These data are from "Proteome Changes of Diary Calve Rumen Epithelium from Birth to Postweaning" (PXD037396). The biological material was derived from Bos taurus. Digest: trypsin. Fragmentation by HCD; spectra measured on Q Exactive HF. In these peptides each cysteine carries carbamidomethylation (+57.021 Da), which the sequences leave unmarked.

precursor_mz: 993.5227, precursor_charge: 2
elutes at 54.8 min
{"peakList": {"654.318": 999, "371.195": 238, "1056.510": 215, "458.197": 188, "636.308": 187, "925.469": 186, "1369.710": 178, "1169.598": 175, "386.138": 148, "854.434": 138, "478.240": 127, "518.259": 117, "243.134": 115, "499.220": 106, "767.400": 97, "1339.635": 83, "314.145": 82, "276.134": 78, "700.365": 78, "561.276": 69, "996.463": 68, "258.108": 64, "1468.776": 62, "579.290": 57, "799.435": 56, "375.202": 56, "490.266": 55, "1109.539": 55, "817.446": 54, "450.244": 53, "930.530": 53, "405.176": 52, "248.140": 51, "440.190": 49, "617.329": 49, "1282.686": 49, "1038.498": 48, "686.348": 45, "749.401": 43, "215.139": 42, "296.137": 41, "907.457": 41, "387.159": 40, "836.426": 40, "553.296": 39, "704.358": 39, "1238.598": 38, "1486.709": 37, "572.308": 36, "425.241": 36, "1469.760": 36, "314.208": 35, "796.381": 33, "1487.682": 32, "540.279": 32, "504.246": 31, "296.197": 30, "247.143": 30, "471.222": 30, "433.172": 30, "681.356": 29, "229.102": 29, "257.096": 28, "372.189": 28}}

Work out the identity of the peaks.
mz,ion
314.15,y3
458.20,y5
654.32,y7
767.40,y8
854.43,y9
925.47,y10
1056.51,y11
1169.60,y12
1282.69,y13
1369.71,y14
1468.78,y15
243.13,b2
371.20,b3
518.26,b4
617.33,b5
704.36,b6
817.45,b7
930.53,b8
296.14,y3-H2O
440.19,y5-H2O
636.31,y7-H2O
749.40,y8-H2O
836.43,y9-H2O
907.46,y10-H2O
1038.50,y11-H2O
686.35,b6-H2O
799.44,b7-H2O
215.14,a2
490.27,a4
247.14,int. FV
248.14,int. QF-CO
258.11,int. EQ
276.13,int. QF
296.20,int. SLL-H2O
314.21,int. SLL
375.20,int. QFV
405.18,int. EQF
478.24,int. PVSGH
504.25,int. EQFV
579.29,int. PVSGHT

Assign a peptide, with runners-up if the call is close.
LEQFVSLLMASIPVSGHTG
Assignment confidence: very strong
Could also be: nothing close